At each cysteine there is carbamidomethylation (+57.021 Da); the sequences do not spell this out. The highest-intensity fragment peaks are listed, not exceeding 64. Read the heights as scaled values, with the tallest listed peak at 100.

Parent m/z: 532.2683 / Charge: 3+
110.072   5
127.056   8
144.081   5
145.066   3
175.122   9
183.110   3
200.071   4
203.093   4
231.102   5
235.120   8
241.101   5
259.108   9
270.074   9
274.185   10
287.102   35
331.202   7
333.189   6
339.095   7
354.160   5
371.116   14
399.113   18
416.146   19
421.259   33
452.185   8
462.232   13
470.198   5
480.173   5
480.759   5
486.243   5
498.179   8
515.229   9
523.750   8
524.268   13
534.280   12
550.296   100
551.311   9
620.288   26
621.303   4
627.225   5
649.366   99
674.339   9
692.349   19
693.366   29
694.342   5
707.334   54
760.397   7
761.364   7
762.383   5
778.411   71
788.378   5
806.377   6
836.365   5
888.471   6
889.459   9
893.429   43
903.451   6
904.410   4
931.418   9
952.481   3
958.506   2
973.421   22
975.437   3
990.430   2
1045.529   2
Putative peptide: HPLWTGPVSSAEGTR, 99%
Chemical formula: C70H107N21O22 | Calculated monoisotopic mass: 1593.7900 Da | Cleavages seen: 8 of 14 | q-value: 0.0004 | Precursor neutral mass: 1593.783 Da | Stretches of unproven order: H1-P2, L3-W4, T5-G6, P7-V8, S10-A11, G13-T14
Ion assignments: 175.122: y1, 333.189: y3, 462.232: y4, 620.288: y6, 707.334: y7, 903.451: y9, 235.120: b2, 534.280: b4, 692.349: b6, 888.471: b8, 788.378: y8-H2O, 674.339: b6-H2O, 110.072: Imm-H

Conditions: The peptides come from proteins digested with trypsin.